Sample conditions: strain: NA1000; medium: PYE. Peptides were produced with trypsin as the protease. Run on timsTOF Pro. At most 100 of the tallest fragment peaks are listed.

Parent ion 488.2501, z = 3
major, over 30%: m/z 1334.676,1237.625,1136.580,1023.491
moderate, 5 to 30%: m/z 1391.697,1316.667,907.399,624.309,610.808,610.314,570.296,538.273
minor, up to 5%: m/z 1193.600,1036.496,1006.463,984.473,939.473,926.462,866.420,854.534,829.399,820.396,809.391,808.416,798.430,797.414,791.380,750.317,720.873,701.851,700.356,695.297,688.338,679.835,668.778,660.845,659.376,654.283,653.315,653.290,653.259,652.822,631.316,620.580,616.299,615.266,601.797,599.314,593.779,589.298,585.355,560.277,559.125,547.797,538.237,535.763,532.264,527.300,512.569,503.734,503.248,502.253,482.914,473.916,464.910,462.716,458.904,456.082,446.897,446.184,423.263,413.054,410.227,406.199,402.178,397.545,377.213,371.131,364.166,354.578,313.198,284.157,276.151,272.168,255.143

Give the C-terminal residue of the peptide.
Arginine, written R.

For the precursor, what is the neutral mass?
1461.728 Da, which is the difference m/z − 1.00728 multiplied by 3.

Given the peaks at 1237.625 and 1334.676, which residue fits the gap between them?
A residue mass of 97.053, that of proline (P), matches the observed gap of 97.051.

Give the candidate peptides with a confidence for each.
AGPTIVDRDEHPR, probability 99%

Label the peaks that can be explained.
255.143 -> y(2)-NH3; 272.168 -> y(2); 462.716 -> y(7)(2+); 503.248 -> y(8)-H2O(2+); 503.734 -> y(8)-NH3(2+); 538.237 -> internal-RDEH; 538.273 -> y(4); 560.277 -> y(9)-NH3(2+); 610.314 -> y(10)-H2O(2+); 610.808 -> y(10)-NH3(2+); 653.290 -> y(5); 791.380 -> y(6)-H2O; 809.391 -> y(6); 907.399 -> y(7)-NH3; 1006.463 -> y(8)-NH3; 1023.491 -> y(8); 1036.496 -> b(10)-H2O; 1136.580 -> y(9); 1237.625 -> y(10); 1316.667 -> y(11)-H2O; 1334.676 -> y(11); 1391.697 -> y(12)

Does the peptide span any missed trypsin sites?
Total missed: 1 (after R8).

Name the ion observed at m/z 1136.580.
At m/z 1136.580 the ion is y(9), which denotes the last 9 residues (IVDRDEHPR), charge 1+.

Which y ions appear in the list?
y2, y4, y5, y6, y7, y8, y9, y10, y11 and y12.